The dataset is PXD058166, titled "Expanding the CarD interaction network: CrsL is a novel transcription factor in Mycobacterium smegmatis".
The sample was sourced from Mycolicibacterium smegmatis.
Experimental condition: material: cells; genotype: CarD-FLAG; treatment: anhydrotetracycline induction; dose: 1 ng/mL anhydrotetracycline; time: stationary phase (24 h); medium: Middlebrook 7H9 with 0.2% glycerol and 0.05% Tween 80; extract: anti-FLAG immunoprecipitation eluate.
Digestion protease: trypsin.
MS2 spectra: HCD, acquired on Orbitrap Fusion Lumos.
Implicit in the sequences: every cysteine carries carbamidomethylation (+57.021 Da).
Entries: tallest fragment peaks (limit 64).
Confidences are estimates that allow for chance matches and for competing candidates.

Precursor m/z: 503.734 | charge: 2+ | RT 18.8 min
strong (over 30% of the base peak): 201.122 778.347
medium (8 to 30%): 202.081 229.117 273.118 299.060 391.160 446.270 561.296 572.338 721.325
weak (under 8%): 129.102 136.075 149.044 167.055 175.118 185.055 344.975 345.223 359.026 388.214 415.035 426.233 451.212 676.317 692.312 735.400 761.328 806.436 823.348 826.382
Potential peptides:
#1 DIGCDTVAR, probability 99%
Calculated monoisotopic mass: 1005.4549 Da
Intensity explained: 63%
Backbone bonds with an ion: 6 of 8
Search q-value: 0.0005
Protein match: Phosphoesterase PA-phosphatase related protein (MSMEI_0618, I7G3N2)
Observed mass: 1005.453 Da
Fragment annotation: 175.118 y1, 201.122 a2, 229.117 b2, 345.223 y3, 446.270 y4, 561.296 y5, 721.325 y6, 761.328 y7-NH3, 778.347 y7